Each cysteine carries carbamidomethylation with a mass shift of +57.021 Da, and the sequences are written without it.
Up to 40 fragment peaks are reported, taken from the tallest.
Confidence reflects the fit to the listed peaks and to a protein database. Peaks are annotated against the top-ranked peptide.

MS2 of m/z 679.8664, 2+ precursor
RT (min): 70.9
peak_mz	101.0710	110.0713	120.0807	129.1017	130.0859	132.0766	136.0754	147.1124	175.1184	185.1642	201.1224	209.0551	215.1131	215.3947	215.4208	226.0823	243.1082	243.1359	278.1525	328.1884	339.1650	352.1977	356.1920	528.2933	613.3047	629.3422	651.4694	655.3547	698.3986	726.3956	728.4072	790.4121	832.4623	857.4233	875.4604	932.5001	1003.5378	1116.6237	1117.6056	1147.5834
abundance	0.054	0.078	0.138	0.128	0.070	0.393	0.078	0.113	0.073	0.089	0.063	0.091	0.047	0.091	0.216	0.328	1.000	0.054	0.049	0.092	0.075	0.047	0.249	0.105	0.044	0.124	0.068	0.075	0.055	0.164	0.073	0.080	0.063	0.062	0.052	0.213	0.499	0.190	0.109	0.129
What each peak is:
- y1 +K, 147.1124
- y2 +M, 278.1525
- y4 +HL, 528.2933
- y5 +T, 629.3422
- y6 +V, 728.4072
- y8 +GF, 932.5001
- y9 +A, 1003.5378
- y10 +I, 1116.6237
- b2 +NQ, 243.1082
- b3 +I, 356.1920
- y1-H2O, 129.1017
- y1-NH3, 130.0859
- b2-NH3, 226.0823
- b3-NH3, 339.1650
- b6-H2O, 613.3047
- a2, 215.1131
- VT internal, 201.1224
- THL internal, 352.1977
- imm. Q, 101.0710
- imm. H, 110.0713
- imm. F, 120.0807
Leading candidate: NQIAGFVTHLMK
Probability: 0.99
Modified residues: none | Chemical formula: C61H99N17O16S | Calculated mass: 1357.7176 Da | Error: +0.4 ppm | Cleavages seen: 8 of 11 | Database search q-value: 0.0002 | Measured neutral mass: 1357.718 Da

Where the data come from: The protease here was trypsin. Fragment spectra were generated by HCD and measured on Q Exactive HF-X.